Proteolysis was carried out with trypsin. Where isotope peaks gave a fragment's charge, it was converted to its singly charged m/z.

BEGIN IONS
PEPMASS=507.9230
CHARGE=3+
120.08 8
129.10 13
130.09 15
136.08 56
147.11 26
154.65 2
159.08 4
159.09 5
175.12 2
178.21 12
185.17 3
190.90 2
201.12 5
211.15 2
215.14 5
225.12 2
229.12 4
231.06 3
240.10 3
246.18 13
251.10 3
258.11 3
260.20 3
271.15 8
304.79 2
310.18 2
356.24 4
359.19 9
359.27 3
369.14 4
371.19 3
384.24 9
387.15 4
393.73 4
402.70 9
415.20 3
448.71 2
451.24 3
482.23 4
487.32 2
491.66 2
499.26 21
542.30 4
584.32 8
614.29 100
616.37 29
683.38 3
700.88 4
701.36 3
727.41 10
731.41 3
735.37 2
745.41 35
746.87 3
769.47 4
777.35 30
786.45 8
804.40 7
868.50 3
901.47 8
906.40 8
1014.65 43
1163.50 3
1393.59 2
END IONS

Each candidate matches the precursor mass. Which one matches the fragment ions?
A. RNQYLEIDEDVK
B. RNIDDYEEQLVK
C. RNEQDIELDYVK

Answer: B, RNIDDYEEQLVK. How many b and y ions match? 5 for A, 13 for B and 3 for C.

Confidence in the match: high
Peaks accounted for:
129.10 → y1-H2O
130.09 → y1-NH3
136.08 → imm. Y
147.11 → y1
201.12 → internal-ID-CO
229.12 → internal-ID
231.06 → internal-DD
240.10 → internal-EQ-H2O
246.18 → y2
258.11 → internal-EQ
271.15 → b2
356.24 → a3
359.27 → y3
369.14 → internal-EEQ-H2O
371.19 → internal-EQL
384.24 → b3
387.15 → internal-EEQ
487.32 → y4
499.26 → b4
614.29 → b5
616.37 → y5
727.41 → y6-H2O
745.41 → y6
777.35 → b6
906.40 → b7
1163.50 → b9